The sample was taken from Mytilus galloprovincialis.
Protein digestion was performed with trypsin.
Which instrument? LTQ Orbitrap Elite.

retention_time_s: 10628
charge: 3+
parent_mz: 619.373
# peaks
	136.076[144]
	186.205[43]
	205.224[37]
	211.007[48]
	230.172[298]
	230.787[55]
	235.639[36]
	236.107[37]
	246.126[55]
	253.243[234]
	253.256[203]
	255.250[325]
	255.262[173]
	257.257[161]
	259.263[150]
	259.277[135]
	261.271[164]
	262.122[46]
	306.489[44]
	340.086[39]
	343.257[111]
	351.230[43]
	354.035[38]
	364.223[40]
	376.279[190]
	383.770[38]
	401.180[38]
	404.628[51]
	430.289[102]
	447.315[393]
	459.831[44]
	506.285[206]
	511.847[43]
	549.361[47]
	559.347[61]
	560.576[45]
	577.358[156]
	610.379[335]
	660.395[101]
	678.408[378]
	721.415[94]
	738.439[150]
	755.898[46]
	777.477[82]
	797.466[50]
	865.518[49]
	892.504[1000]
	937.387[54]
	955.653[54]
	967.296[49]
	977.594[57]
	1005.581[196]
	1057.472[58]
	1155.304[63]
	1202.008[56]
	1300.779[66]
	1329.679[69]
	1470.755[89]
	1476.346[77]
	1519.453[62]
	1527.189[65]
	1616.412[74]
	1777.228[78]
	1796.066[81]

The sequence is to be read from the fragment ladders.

Converting the precursor at m/z 619.373 (3+) to neutral mass gives 1855.097 Da.

The y series is read from the C-terminus and starts from water plus a proton (19.018):
y1 376.279: +357.261 = K(+229.16)
y2 447.315: +71.036 = A
y3 610.379: +163.064 = Y
y4 738.439: +128.060 = Q
Whole peptide (MH+) minus the last y ion: 1117.67 = a gap (residues unknown)

Stepping through the b ions from the N-terminus, beginning from a proton (1.007):
b1 343.257: +342.250 = L/I with the terminal +229.16
b2 430.289: +87.032 = S
b3 577.358: +147.069 = F
b4 678.408: +101.050 = T
b5 777.477: +99.069 = V
b6 892.504: +115.027 = D
b7 1005.581: +113.077 = L/I

Between the cleavages of b 1005.581 and y 738.439, by the precursor mass: 113.09 = L/I

Matched to (+229.16)-LSFTVDLIQYAK(+229.16), 1855.086 Da calc. The steps do not tell L from I, so the letters chosen there are not shown by the ladders.

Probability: 99%
Ions assigned:
376.279	y1
447.315	y2
610.379	y3
738.439	y4
343.257	b1
430.289	b2
577.358	b3
678.408	b4
777.477	b5
892.504	b6
1005.581	b7
721.415	y4-NH3
559.347	b3-H2O
660.395	b4-H2O
549.361	a3
977.594	a7
136.076	immonium Y
230.172	cleaved tag